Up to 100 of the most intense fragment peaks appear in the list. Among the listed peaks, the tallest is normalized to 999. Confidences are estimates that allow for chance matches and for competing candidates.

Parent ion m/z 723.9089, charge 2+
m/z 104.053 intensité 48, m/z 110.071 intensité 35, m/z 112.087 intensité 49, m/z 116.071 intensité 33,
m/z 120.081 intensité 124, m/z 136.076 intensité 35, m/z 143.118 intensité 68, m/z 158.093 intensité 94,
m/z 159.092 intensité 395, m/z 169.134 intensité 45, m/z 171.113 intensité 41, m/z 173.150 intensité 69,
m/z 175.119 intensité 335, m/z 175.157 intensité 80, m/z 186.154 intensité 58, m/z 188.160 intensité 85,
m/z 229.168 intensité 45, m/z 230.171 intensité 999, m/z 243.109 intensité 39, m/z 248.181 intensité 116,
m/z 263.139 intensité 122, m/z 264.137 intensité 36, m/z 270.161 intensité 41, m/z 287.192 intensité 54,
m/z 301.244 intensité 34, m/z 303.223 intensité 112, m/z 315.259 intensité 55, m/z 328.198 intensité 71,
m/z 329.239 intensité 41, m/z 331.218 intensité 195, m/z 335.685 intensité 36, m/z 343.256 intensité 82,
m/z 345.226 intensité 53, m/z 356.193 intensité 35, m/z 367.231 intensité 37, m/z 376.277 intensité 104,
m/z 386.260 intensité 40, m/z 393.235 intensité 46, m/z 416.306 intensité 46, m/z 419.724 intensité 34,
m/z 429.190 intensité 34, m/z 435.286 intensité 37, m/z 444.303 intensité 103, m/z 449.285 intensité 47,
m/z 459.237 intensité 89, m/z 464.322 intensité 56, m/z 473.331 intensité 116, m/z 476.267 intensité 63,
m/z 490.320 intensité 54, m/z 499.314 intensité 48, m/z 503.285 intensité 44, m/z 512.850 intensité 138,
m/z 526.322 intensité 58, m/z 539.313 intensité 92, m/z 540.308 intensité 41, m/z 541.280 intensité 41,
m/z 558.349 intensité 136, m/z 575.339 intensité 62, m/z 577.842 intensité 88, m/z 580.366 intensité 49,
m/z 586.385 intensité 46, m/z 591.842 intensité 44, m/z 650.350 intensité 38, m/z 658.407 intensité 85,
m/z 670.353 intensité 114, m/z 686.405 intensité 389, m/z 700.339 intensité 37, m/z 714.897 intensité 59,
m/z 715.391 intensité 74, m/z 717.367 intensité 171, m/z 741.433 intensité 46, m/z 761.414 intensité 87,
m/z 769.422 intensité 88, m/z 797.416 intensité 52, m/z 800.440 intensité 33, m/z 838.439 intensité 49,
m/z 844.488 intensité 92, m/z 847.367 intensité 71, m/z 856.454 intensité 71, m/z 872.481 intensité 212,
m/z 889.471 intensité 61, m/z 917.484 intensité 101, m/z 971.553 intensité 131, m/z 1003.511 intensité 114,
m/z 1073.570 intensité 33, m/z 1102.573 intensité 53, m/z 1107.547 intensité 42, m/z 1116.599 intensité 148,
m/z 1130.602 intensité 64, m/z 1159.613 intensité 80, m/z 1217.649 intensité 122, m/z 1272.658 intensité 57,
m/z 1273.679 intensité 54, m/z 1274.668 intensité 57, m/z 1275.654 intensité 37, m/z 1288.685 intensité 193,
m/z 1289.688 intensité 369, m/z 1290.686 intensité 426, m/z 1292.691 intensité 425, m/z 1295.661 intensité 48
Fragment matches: 104.053 (imm(M)), 112.087 (imm(R-NH3)), 158.093 (y1-NH3), 159.092 (imm(W)), 175.119 (y1), 230.171 (intact tag), 303.223 (a1), 328.198 (y3-NH3), 331.218 (b1), 345.226 (y3), 356.193 (int. LNQ), 416.306 (a2), 429.190 (int. NQW), 444.303 (b2), 459.237 (y4-NH3), 476.267 (y4), 558.349 (b3), 575.339 (y5), 658.407 (a4), 686.405 (b4), 714.897 (precursor-H2O^2), 715.391 (precursor-NH3^2), 761.414 (y6), 844.488 (a5), 872.481 (b5), 889.471 (y7), 971.553 (b6), 1003.511 (y8), 1116.599 (y9), 1159.613 (b8)
Candidate sequences: {"(+229.16)-TLNQWVMGIR": "99%"}
Modified residues: a TMT 6/10/11-plex tag on the N-terminus | Elemental formula: C62[13C]4H108N17[15N]O16S | Theoretical neutral mass: 1445.8016 Da | Mass error: +1.1 ppm | Matched intensity: 45% | Backbone bonds with an ion: 9 of 9 | Source protein: Amyloid beta A4 precursor protein-binding family B member 1-interacting protein (APBB1IP, Q7Z5R6) | Measured neutral mass: 1445.803 Da | Stretches of unproven order: none
Looks chimeric with: (+229.16)-HTAMVSWGGVSIPNSPFR (3+, m/z 724.71): 539.313 (b3), 670.353 (b4), 717.367 (y6), 769.422 (b5), 856.454 (b6), 917.484 (y8), 1073.570 (y10), 1130.602 (y11)

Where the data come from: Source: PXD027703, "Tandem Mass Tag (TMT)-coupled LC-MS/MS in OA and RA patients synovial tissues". Organism: Homo sapiens. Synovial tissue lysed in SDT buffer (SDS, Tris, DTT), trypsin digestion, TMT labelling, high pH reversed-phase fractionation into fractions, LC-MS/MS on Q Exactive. Sample details: run type: fraction series; material: synovial tissue; mixed groups: rheumatoid arthritis pools and osteoarthritis pools; extract: high pH reversed-phase peptide fraction. The peptides result from digestion with trypsin. Acquisition: HCD on Q Exactive.